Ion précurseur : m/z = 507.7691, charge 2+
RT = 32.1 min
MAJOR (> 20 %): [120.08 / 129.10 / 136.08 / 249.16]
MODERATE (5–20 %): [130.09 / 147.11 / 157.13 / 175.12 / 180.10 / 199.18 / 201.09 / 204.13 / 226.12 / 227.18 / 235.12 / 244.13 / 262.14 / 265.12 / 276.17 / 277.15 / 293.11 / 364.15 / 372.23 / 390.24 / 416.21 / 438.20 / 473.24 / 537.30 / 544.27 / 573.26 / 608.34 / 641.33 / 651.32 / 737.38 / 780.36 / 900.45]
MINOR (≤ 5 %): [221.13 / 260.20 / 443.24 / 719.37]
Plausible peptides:
#1 ILM[+15.9949]PAGPN[+0.9840]GK (almost certain)
Molecular formula: C44H75N11O14S; Intensity explained: 33%; Bond coverage: 7 of 9; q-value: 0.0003; Protein: Large ribosomal subunit protein bL9 (rplI, Q73M35); Precursor neutral mass: 1013.524 Da; Order not fixed by the main ion series: P7-N8
Ion assignments:
147.11 y1 +K
204.13 y2 +G
416.21 y4 +PN[+0.9840]
473.24 y5 +G
544.27 y6 +A
641.33 y7 +P
227.18 b2 +IL
129.10 y1-H2O
130.09 y1-NH3
199.18 a2
Probable co-eluting peptide: LYEAFKDK/2 at m/z 507.27, with y2 262.14, y3 390.24, y4 537.30, y5 608.34, y6 737.38, y7 900.45

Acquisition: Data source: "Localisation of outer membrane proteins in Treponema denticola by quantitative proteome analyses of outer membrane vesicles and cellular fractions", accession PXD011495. Organism of origin: Treponema denticola ATCC 35405. Recorded for this sample: strain: ATCC 35405. The enzyme used for digestion was trypsin. Instrument: Q Exactive.